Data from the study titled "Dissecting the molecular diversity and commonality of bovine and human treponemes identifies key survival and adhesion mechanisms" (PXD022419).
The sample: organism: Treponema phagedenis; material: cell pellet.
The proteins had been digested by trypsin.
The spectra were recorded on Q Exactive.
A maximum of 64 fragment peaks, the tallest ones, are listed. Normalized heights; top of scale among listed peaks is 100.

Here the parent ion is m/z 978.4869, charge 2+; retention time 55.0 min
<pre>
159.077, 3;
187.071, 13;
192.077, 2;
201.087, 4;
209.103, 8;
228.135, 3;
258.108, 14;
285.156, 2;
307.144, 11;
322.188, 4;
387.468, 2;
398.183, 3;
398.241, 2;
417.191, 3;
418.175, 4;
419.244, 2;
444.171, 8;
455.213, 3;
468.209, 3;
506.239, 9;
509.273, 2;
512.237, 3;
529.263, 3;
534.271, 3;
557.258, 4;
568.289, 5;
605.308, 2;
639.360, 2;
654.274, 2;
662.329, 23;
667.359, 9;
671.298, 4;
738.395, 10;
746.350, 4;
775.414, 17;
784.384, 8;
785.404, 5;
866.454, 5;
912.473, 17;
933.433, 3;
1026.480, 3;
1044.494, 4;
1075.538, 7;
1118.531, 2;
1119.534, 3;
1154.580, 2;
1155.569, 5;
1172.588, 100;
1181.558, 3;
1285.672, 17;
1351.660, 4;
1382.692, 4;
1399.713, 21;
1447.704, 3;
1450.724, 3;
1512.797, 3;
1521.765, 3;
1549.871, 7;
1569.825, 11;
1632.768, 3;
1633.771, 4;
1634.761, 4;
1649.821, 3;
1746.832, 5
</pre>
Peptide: DAAEGLNLPYHLGVAQC(+57.02)K (confidence 99%)
PTMs: carbamidomethylation on C17
Chemical formula: C85H134N24O27S
Cleavages seen: 15 of 17
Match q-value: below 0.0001
Protein match: Uridine phosphorylase (udp, A0A0B7GXK4)
Protein positions: 145-162
Order not fixed by the main ion series: D1-A2, C17-K18
What each peak is:
y2 307.144
y4 506.239
y5 605.308
y6 662.329
y7 775.414
y8 912.473
y9 1075.538
y10 1172.588
y11 1285.672
y12 1399.713
y13 1512.797
y14 1569.825
b2 187.071
b3 258.108
b5 444.171
b6 557.258
b7 671.298
b8 784.384
b10 1044.494
b11 1181.558
b13 1351.660
b14 1450.724
b15 1521.765
b16 1649.821
y3-H2O 417.191
y3-NH3 418.175
y10-NH3 1155.569
y12-NH3 1382.692
b7-NH3 654.274
b10-H2O 1026.480
a2 159.077
a6 529.263
int AE 201.087
int LN 228.135
int GLN 285.156
int PYH 398.183
int GLNL 398.241
int PYHLG 568.289
int PYHLGV 667.359
Looks chimeric with: AHIGETQVSVWPDDMIR/2 at m/z 977.48, with b2 209.103, b3 322.188, y3 419.244, y4 534.271, y6 746.350, y9 1118.531, y14 1632.768